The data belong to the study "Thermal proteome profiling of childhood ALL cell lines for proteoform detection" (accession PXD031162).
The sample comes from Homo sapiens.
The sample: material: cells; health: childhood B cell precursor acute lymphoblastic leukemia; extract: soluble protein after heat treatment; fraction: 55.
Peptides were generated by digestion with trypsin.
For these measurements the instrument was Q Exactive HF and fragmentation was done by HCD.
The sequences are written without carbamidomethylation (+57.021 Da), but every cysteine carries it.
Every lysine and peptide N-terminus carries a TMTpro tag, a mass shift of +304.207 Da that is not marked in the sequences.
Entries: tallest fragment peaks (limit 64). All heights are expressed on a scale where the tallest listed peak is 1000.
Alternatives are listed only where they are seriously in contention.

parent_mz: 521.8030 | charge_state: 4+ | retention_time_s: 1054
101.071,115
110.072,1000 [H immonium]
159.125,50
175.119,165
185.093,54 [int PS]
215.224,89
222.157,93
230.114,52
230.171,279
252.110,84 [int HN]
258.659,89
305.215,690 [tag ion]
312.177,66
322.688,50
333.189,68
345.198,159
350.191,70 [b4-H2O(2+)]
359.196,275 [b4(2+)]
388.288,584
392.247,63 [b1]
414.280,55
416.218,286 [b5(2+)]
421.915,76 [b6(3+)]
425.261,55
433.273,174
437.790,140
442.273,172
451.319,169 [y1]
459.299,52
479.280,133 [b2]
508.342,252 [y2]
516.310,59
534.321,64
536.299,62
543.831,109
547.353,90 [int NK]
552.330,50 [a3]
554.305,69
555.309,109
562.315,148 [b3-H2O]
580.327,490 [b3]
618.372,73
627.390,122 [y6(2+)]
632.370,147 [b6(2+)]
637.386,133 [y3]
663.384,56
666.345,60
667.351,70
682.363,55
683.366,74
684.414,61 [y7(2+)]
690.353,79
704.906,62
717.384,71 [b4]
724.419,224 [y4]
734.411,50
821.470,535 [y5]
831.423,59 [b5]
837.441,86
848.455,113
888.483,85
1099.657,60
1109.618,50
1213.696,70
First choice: SSTHNKPSEGK [0.99]
PTMs: only the fixed ones
Monoisotopic mass: 2083.1844 Da
Precursor error: -0.7 ppm
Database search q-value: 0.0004
Protein's organism: Homo sapiens
Residues whose order the peaks leave open: none